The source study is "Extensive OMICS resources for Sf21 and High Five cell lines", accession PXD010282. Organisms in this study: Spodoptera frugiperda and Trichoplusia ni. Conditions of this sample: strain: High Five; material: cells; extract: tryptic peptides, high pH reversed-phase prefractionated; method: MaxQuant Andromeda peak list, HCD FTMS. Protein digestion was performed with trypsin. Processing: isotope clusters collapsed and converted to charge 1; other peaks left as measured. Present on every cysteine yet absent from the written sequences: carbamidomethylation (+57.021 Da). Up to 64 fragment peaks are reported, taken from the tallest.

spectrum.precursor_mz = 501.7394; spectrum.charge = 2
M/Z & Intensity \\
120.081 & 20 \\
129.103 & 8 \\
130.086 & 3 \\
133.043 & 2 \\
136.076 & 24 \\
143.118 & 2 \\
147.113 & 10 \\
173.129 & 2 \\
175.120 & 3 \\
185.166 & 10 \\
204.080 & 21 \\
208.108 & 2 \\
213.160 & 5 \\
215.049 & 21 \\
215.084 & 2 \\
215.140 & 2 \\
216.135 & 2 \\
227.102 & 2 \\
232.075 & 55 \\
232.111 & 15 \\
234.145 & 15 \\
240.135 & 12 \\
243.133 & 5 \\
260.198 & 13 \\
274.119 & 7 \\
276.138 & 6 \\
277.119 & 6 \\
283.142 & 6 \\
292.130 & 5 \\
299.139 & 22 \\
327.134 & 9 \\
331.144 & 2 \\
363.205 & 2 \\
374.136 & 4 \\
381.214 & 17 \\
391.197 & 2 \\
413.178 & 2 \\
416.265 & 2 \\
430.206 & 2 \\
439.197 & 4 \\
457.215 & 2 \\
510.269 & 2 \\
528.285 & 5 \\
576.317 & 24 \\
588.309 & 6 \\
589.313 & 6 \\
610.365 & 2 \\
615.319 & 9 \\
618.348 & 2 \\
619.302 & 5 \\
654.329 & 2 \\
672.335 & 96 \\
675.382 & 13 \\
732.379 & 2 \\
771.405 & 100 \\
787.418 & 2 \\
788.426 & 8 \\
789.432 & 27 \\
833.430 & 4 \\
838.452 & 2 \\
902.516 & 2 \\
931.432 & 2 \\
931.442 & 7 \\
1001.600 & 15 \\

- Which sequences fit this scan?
  ACVGSFFSK (confidence 0.99)

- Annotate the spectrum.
  120.081 (immonium F); 129.103 (y1-H2O); 130.086 (y1-NH3); 133.043 (immonium C(cam)); 147.113 (y1); 204.080 (a2); 216.135 (y2-H2O); 232.075 (b2); 234.145 (y2); 274.119 (int GSF-H2O); 292.130 (int GSF); 331.144 (b3); 363.205 (y3-H2O); 381.214 (y3); 391.197 (int VGSF); 439.197 (int GSFF); 457.215 (y8-H2O^2+); 510.269 (y4-H2O); 528.285 (y4); 615.319 (y5); 654.329 (y6-H2O); 672.335 (y6); 771.405 (y7); 931.432 (y8)

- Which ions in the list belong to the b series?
  b2 and b3.